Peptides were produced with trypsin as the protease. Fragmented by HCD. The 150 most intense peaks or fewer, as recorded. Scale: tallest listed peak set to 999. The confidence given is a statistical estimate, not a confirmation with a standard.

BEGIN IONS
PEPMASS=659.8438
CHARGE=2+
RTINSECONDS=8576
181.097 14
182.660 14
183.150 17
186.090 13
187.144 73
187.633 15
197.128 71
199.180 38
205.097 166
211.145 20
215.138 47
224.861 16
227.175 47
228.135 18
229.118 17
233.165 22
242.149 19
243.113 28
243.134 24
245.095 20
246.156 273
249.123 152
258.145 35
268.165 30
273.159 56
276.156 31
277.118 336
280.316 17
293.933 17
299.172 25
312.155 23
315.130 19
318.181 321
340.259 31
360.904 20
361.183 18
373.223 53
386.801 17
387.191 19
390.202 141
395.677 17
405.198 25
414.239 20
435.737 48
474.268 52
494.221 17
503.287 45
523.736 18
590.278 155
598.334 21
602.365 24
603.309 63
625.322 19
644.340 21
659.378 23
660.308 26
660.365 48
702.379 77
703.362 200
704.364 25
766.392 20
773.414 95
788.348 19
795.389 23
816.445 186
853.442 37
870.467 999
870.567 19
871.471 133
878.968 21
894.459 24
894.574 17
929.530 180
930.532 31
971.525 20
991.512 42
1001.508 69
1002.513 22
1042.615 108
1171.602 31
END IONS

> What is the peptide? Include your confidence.
FGLMPAVELDAR, confident

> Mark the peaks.
205.10,b2
215.14,int(EL-28)
229.12,int(VE)
243.13,int(EL)
246.16,y2
268.17,int(PAV)
318.18,b3
361.18,y3
435.74,y8^2
474.27,y4
603.31,y5
625.32,int(PAVELD)
702.38,y6
773.41,y7
853.44,y8-17
870.47,y8
871.47,y8 iso1
1001.51,y9
1002.51,y9 iso1
Looks chimeric with: FEILLIGQEEK, 2+, precursor 659.87. Ions: y2 276.16, b2 277.12, b3 390.20, y3 405.20, b4 503.29, y5 590.28, y6 703.36, y7 816.45, y8 929.53, y9 1042.62